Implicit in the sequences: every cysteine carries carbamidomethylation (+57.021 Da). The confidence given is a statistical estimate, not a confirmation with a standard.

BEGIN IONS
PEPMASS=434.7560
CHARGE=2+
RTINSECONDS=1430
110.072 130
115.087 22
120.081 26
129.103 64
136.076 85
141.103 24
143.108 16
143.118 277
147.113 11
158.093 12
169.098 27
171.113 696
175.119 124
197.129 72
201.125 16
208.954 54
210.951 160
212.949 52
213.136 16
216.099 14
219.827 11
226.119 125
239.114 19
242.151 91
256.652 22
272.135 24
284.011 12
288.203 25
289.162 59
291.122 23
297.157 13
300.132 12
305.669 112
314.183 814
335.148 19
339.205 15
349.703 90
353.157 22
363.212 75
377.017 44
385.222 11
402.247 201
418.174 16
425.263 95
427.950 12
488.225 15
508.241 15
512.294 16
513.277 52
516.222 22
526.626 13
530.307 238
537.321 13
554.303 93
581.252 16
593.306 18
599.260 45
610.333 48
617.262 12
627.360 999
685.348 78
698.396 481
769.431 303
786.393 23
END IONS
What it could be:
1. VAAPQINR (99%)
Mods: none; Formula: C37H65N13O11; Error: +5.5 ppm; Matched intensity: 76%; Cleavages seen: 7 of 7; From protein: DCC-interacting protein 13-beta (APPL2, Q8NEU8); Protein positions: 268-275; Observed mass: 867.497 Da; Order not fixed by the main ion series: none
Labelled peaks: y5 = 627.360; y5(2+) = 314.183; b2 = 171.113; y6 = 698.396; y7 = 769.431; a2 = 143.118; y4 = 530.307; y3 = 402.247; PQ internal = 226.119; y1 = 175.119; y5-17(2+) = 305.669; b3 = 242.151; y6(2+) = 349.703; y2 = 289.162; y4-17 = 513.277; y5-17 = 610.333; AP internal = 169.098; AP-28 internal = 141.103; y2-17 = 272.135; y4-18 = 512.294; b4 = 339.205; APQ internal = 297.157; y1-17 = 158.093; y7(2+) = 385.222

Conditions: Species: Homo sapiens. The experiment used HCD for fragmentation.